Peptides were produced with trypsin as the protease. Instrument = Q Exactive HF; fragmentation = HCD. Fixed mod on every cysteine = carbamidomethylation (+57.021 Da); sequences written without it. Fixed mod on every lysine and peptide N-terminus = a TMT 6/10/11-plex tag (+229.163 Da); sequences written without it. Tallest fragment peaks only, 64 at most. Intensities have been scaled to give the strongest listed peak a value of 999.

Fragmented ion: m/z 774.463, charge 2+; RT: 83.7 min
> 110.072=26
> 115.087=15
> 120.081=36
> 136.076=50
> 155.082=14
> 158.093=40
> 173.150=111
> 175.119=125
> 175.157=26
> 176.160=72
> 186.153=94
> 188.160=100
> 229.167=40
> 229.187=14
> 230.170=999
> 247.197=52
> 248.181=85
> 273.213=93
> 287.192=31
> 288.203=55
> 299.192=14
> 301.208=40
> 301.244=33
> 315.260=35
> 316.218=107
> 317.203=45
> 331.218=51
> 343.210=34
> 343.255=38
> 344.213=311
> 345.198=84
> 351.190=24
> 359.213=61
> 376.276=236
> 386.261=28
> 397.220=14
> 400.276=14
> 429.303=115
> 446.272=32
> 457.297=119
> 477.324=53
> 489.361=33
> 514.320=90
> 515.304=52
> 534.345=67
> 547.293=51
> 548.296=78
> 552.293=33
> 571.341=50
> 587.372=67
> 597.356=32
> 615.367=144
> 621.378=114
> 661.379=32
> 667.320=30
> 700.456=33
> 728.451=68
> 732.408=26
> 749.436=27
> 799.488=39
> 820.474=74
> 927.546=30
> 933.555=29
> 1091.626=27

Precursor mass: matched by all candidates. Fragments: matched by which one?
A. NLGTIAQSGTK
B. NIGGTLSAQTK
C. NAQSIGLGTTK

Option A.

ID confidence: confident
Fragment ions: 376.276: y1; 477.324: y2; 534.345: y3; 621.378: y4; 749.436: y5; 820.474: y6; 933.555: y7; 1091.626: y9; 344.213: b1; 457.297: b2; 514.320: b3; 615.367: b4; 728.451: b5; 799.488: b6; 927.546: b7; 732.408: y5-NH3; 597.356: b4-H2O; 316.218: a1; 429.303: a2; 587.372: a4; 700.456: a5; 230.170: intact tag